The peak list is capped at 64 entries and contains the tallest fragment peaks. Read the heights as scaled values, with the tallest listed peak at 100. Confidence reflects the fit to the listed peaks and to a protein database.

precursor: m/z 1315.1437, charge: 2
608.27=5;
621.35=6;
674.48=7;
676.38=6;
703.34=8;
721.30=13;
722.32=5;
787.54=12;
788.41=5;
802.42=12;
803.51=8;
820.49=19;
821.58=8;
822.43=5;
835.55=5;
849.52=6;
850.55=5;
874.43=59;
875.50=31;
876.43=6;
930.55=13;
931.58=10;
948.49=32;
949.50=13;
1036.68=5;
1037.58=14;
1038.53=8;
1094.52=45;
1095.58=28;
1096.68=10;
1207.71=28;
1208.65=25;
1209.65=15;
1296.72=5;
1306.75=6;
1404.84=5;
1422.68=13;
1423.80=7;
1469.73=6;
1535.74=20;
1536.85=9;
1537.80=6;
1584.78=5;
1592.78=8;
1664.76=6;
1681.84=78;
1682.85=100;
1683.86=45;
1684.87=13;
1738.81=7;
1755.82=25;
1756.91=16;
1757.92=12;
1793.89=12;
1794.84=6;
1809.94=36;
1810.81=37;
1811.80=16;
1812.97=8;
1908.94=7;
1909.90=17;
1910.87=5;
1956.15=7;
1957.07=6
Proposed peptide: VIDETYVQPDYVLGYSLNQEQR - 99%
Elemental formula: C117H177N29O40
Monoisotopic mass: 2628.2708 Da
Matched intensity: 77%
Bonds covered: 12 of 21
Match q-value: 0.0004
Precursor neutral mass: 2628.273 Da
Fragment assignments: y5 at 674.48; b6-H2O at 703.34; b6 at 721.30; b6 isotope at 722.32; y6 at 787.54; y6 isotope at 788.41; b7-H2O at 802.42; b7-H2O isotope at 803.51; b7 at 820.49; b7 isotope at 821.58; y7 at 874.43; y7 isotope at 875.50; b8-H2O at 930.55; b8 at 948.49; b8 isotope at 949.50; y17^2 at 1036.68; y8 at 1037.58; y8 isotope at 1038.53; y9 at 1094.52; y9 isotope at 1095.58; y10 at 1207.71; y10 isotope at 1208.65; b12 at 1422.68; b12 isotope at 1423.80; y12 at 1469.73; b13 at 1535.74; b13 isotope at 1536.85; y13 at 1584.78; b14 at 1592.78; y14-NH3 at 1664.76; y14 at 1681.84; y14 isotope at 1682.85; b15-NH3 at 1738.81; b15 at 1755.82; b15 isotope at 1756.91; y15 at 1809.94; y15 isotope at 1810.81; y16 at 1908.94; b17 at 1956.15; b17 isotope at 1957.07

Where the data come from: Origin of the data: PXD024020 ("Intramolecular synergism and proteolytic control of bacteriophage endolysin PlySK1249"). Organisms in this study: Streptococcus agalactiae FSL S3-026 and Streptococcus dysgalactiae subsp. equisimilis SK1249. The enzyme used for digestion was trypsin. Low-resolution MS/MS; allow 0.5 m/z on fragment masses.